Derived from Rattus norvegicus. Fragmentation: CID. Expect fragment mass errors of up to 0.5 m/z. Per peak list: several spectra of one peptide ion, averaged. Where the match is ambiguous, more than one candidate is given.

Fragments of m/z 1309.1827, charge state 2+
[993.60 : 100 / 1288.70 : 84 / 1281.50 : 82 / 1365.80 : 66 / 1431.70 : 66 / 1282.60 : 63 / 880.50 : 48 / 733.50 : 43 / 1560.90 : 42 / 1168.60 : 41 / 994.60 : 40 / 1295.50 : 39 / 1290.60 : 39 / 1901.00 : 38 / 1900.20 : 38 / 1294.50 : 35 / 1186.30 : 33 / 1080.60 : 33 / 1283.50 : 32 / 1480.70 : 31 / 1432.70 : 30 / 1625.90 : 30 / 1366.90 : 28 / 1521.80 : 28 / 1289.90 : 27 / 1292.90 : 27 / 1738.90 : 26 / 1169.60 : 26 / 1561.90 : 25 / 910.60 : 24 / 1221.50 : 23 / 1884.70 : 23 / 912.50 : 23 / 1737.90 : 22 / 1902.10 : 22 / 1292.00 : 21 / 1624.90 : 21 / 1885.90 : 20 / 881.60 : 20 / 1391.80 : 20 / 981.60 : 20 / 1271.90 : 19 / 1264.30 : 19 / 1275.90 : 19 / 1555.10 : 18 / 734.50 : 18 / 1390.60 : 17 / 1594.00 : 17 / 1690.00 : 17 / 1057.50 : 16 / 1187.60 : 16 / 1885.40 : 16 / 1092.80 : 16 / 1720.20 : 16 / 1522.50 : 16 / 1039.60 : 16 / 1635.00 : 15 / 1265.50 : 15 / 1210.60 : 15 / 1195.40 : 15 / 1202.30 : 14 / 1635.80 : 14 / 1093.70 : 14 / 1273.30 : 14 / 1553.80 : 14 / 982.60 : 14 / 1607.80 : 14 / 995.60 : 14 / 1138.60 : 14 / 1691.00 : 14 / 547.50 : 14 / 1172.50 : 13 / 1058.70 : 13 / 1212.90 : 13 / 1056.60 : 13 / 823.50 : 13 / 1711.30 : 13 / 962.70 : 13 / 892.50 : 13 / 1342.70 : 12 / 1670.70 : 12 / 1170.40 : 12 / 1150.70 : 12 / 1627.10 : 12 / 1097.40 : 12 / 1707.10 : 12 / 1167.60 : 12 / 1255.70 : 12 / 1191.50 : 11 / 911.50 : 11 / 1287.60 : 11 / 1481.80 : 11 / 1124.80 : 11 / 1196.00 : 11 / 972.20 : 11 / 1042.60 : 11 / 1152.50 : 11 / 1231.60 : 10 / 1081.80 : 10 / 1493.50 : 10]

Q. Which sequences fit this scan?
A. LTLFENPLEELPEVLFGEMAGLR
Chance of being right: 99%

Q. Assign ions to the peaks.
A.
- 993.60: y9
- 1431.70: y13
- 880.50: y8
- 733.50: y7
- 1560.90: y14
- 1168.60: b10-H2O
- 994.60: y9 M+1
- 1901.00: y17 M+1
- 1900.20: y17
- 1432.70: y13 M+1
- 1738.90: b15 M+1
- 1561.90: y14 M+1
- 910.60: b8-H2O
- 1737.90: b15
- 1624.90: b14
- 881.60: y8 M+1
- 734.50: y7 M+1
- 1690.00: y15
- 1057.50: b9
- 1092.80: y10
- 1039.60: b9-H2O
- 1202.30: y21 2+
- 1607.80: b14-NH3
- 1691.00: y15 M+1
- 547.50: y5
- 1058.70: b9 M+1

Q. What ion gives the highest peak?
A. m/z 993.60, ion y9, the last 9 residues (LFGEMAGLR), charge 1+.

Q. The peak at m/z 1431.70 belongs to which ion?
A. The identity of the m/z 1431.70 peak is y13: the last 13 residues (LPEVLFGEMAGLR), charge 1+.